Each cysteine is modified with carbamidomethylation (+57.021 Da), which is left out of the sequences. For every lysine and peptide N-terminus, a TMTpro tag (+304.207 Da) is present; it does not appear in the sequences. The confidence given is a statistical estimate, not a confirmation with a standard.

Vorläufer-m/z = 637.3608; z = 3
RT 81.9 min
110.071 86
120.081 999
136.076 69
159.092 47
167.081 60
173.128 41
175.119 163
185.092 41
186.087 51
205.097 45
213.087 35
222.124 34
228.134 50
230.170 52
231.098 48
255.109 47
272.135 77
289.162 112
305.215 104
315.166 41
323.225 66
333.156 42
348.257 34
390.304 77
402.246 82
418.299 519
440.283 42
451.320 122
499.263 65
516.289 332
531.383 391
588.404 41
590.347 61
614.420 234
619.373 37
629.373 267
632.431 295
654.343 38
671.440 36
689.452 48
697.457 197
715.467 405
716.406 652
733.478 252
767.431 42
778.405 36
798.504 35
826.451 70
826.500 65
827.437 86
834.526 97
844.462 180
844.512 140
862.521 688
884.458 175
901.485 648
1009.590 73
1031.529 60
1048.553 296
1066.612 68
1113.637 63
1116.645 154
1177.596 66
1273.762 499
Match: LLTTEFGQSININR
Probability: 99%
Also possible: -
Monoisotopic mass: 1909.0594 Da
Error: +0.6 ppm
Share of listed intensity explained: 79%
Protein: E3 ubiquitin-protein ligase HERC2 (Herc2, A0A0G2JUC9)
Location: 3783-3796
Protein's organism: Rattus norvegicus
Precursor neutral mass: 1909.061 Da
Labelled peaks: immonium F (120.081) | b(5)+ (862.521) | y(6)+ (716.406) | y(8)+ (901.485) | b(1)+ (418.299) | b(4)-H2O+ (715.467) | b(2)+ (531.383) | y(4)+ (516.289) | y(9)+ (1048.553) | b(3)+ (632.431) | y(5)+ (629.373) | b(4)+ (733.478) | b(3)-H2O+ (614.420) | y(7)+ (844.462) | y(8)-NH3+ (884.458) | y(1)+ (175.119) | b(5)-H2O+ (844.512) | y(2)+ (289.162) | whole tag (305.215) | a(5)+ (834.526) | y(7)-NH3+ (827.437) | y(3)+ (402.246) | y(2)-NH3+ (272.135) | a(1)+ (390.304) | b(6)+ (1009.590) | y(7)-H2O+ (826.451) | b(7)+ (1066.612) | y(10)+ (1177.596) | y(4)-NH3+ (499.263) | y(9)-NH3+ (1031.529) | int(GQ) (186.087) | int(IN) (228.134) | int(TE) (231.098) | int(FG) (205.097) | int(FGQ) (333.156) | int(SIN) (315.166) | int(TE-H2O) (213.087)

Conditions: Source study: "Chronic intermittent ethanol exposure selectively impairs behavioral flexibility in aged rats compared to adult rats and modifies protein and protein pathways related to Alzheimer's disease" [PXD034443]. The material is from Rattus norvegicus. Conditions of this sample: material: hippocampus; time: aged (70 weeks old at start); tmt mix: ethanol gavage and water gavage rats; fraction: 12. Proteins were digested with trypsin. The instrument was Q Exactive HF.